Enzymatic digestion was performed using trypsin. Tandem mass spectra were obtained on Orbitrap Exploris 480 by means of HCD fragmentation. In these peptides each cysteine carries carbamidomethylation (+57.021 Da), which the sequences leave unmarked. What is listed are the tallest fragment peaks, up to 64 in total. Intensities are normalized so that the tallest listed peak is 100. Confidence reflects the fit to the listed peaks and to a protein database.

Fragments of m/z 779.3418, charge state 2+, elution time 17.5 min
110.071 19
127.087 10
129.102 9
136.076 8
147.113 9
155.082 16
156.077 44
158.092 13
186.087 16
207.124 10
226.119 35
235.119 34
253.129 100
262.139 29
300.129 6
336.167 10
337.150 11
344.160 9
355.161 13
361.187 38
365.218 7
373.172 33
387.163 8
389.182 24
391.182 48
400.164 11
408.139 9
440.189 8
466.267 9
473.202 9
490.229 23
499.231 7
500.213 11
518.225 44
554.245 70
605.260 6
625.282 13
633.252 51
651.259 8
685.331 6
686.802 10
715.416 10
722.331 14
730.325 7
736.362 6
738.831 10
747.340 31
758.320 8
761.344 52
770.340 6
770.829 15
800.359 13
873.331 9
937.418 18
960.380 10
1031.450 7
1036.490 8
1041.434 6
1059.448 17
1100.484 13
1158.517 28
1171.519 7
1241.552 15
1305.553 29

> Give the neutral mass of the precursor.
Result 1556.669 Da; calc: (m/z − 1.00728) × 2.

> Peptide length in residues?
14 residues long.

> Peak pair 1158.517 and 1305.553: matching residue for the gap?
It works out to 147.036, which fits methionine (M) with oxidation (residue mass 147.035).

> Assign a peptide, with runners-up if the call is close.
NANSAYHDSVVM(+15.99)PH, probability 99%

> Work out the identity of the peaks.
253.129: y_2
156.077: y_1
235.119: y_2-H2O
747.340: parent-CH4SO(2+)
1305.553: b_12
1158.517: b_11
110.071: immonium H
937.418: y_8
1059.448: b_10
186.087: b_2
770.829: parent-NH3(2+)
1241.552: b_12-CH4SO
1100.484: y_9
158.092: a_2
800.359: y_7
400.164: y_3
686.802: y_12(2+)
336.167: y_3-CH4SO
960.380: b_9
387.163: b_4
1036.490: y_9-CH4SO
136.076: immonium Y
758.320: b_7
440.189: b_5-H2O
730.325: a_7
1171.519: y_10
499.231: y_4
1031.450: a_10
770.340: parent-H2O(2+)
685.331: y_6
736.362: y_7-CH4SO
1041.434: b_10-H2O
300.129: b_3

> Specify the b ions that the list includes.
b2, b3, b4, b7, b9, b10, b11 and b12.

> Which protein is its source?
Small ribosomal subunit protein uS8 (rpsH, A0A2A2UIA6, Streptomyces albidoflavus), residues 16 to 29.

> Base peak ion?
The peak at m/z 253.129 belongs to y_2, i.e. the last 2 residues (PH), charge 1+.

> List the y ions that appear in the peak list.
y1, y2, y3, y4, y6, y7, y8, y9, y10 and y12.